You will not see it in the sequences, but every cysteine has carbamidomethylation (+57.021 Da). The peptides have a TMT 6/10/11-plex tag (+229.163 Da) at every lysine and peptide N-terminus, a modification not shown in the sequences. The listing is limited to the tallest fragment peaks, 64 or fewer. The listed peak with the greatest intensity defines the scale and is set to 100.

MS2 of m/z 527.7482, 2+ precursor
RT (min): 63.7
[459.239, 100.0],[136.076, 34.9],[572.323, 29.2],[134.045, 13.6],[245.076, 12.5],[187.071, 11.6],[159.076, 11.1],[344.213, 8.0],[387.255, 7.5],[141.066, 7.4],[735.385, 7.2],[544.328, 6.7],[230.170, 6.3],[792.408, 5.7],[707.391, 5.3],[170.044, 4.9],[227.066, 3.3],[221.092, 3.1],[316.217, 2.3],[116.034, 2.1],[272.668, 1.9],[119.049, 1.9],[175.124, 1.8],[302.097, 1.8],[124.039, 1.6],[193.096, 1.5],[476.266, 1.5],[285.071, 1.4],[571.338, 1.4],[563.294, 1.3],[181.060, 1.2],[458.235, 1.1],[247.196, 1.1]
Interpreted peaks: 116.034 y1-H2O, 134.045 y1, 136.076 imm. Y, 159.076 internal GE-CO, 187.071 internal GE, 193.096 internal YG-CO, 221.092 internal YG, 230.170 cleaved tag, 245.076 y2-H2O, 302.097 y3-H2O, 316.217 a1, 344.213 b1, 459.239 b2, 544.328 a3, 572.323 b3, 707.391 a4, 735.385 b4, 792.408 b5
Peptide: NDIYGED
Conf.: 99%
Other candidates: n/a
Chemical formula: C42[13C]4H68N9[15N]O18; Calculated monoisotopic mass: 1053.4818 Da; Precursor error: +0.1 ppm; Bond coverage: 6 of 6; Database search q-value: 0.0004; Source protein: Rab GDP dissociation inhibitor beta (GDI2, P50395); Location: 439-445; Neutral mass: 1053.482 Da; Residues whose order the peaks leave open: none

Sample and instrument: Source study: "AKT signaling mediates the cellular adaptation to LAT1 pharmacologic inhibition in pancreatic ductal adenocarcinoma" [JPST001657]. Organism: Homo sapiens. Recorded for this sample: strain: MIA PaCa-2; material: cells. The digestion used trypsin. Run on Q Exactive.